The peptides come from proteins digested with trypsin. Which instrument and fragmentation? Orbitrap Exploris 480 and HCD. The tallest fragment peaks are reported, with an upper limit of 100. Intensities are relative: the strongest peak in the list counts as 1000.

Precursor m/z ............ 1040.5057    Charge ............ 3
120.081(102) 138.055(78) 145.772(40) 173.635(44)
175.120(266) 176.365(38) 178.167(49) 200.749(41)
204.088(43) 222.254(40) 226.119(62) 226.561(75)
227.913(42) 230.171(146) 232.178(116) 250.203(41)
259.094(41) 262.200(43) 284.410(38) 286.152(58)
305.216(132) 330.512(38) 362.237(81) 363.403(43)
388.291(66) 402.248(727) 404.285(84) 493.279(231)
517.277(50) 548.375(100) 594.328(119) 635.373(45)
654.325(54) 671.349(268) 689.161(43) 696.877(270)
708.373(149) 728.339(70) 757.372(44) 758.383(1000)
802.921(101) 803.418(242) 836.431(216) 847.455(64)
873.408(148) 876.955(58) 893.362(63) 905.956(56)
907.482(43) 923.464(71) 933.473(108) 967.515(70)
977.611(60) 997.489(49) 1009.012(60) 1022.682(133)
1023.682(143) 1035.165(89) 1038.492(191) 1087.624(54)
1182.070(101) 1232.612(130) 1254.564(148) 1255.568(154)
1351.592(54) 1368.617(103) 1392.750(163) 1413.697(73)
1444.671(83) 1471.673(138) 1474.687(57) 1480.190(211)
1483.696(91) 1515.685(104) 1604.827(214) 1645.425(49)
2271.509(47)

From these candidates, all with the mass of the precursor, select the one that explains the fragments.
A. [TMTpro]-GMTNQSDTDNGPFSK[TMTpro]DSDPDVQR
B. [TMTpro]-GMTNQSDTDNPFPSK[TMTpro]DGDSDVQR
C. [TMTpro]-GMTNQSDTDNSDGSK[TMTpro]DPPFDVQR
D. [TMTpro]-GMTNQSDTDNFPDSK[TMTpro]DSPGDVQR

The answer is D.

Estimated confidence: confident, 99%
Peak annotations:
120.081  Imm-F
175.120  y(1)
286.152  y(2)-NH3
305.216  whole tag
362.237  b(1)
402.248  y(3)
493.279  b(2)
517.277  y(4)
594.328  b(3)
635.373  internal DSK[TMTpro]
654.325  y(6)-NH3
671.349  y(6)
696.877  y(10) 2+
708.373  b(4)
758.383  y(7)
802.921  y(12) 2+
836.431  b(5)
847.455  internal PDSK[TMTpro]D
873.408  y(8)
923.464  b(6)
933.473  y(14) 2+
1038.492  b(7)
1254.564  b(9)
1255.568  b(9) isotope
1351.592  b(10)-NH3
1368.617  b(10)
1392.750  y(10)
1515.685  b(11)
1604.827  y(12)